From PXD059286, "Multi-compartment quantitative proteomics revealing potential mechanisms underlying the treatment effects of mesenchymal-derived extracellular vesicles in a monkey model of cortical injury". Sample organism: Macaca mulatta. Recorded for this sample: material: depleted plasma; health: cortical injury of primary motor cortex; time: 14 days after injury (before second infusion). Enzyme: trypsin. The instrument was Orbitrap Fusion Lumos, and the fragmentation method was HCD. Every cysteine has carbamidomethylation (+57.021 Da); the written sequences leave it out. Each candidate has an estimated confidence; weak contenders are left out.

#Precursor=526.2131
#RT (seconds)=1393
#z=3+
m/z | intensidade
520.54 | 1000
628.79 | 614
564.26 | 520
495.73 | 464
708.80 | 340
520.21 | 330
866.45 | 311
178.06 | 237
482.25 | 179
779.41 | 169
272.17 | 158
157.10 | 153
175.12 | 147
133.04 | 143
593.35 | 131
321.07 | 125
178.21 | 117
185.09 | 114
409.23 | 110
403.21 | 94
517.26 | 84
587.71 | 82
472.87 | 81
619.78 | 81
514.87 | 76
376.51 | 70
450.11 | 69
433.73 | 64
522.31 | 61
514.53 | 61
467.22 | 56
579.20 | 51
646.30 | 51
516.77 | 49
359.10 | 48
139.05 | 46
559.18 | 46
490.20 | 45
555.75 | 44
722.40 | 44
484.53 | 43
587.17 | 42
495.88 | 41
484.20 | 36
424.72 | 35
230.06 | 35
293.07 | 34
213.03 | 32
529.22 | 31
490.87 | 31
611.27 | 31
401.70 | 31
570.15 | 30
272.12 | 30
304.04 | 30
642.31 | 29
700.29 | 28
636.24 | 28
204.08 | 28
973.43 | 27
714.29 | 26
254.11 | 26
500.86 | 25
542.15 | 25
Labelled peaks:
133.04  a1
175.12  y1
293.07  a2
321.07  b2
376.51  y9³⁺
401.70  y6²⁺
403.21  y3
450.11  b3
472.87  y11³⁺
495.73  y8²⁺
520.21  p-H2O³⁺
520.54  p-NH3³⁺
555.75  y9-NH3²⁺
559.18  a4
564.26  y9²⁺
579.20  b9-NH3²⁺
587.17  b4
587.71  b9²⁺
619.78  y10-H2O²⁺
628.79  y10²⁺
636.24  b10²⁺
646.30  y5
700.29  y11-NH3²⁺
708.80  y11²⁺
973.43  y8-NH3
ID: CCEHGMRENPMR (prob. 0.99)
Molecular formula: C59H97N23O20S4 | Theoretical neutral mass: 1575.6163 Da | Intensity explained: 61% | Observed mass: 1575.617 Da | Order not fixed by the main ion series: G5-M6, E8-N9
Probable co-eluting peptide: SPSGEALHPR, 2+, precursor 525.77. Ions: b2 185.09, b3 272.12, y2 272.17, y3 409.23, y4 522.31, b6 529.22, y5 593.35, b7 642.31, y6 722.40, y8 866.45